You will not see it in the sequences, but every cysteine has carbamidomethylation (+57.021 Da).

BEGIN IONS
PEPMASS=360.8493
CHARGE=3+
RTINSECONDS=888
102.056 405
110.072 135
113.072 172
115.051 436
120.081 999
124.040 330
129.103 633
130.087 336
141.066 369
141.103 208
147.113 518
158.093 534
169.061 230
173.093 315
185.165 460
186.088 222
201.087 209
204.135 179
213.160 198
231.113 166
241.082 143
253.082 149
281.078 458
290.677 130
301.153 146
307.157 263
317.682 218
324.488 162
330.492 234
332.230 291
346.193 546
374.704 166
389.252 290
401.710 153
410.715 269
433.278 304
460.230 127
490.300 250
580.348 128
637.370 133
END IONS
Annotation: 120.081 -> immonium F, 129.103 -> y1-H2O, 158.093 -> a2, 147.113 -> y1, 102.056 -> immonium E, 130.087 -> y1-NH3, 389.252 -> y2, 490.300 -> y3, 169.061 -> b2-NH3, 186.088 -> b2, 374.704 -> y5-H2O++, 637.370 -> y4
ID: NAEEFTK[GG]K (prob. 0.99)
Modified residues: a diglycine remnant of ubiquitin on K7 | Error: +1.2 ppm | Intensity explained: 41% | Bonds covered: 5 of 7 | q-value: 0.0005

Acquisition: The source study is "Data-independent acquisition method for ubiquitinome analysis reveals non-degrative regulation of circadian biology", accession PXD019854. The origin of the sample is Homo sapiens. The sample: strain: U2OS; material: cells; treatment: MG132 (proteasome inhibitor); dose: 10 µM; time: 4 h; medium: DMEM with 10% fetal bovine serum; extract: diGly (K-ε-GG) antibody enrichment; fraction: pool P2. For digestion, trypsin was used. The measurements used Q Exactive as the mass spectrometer and HCD for fragmentation.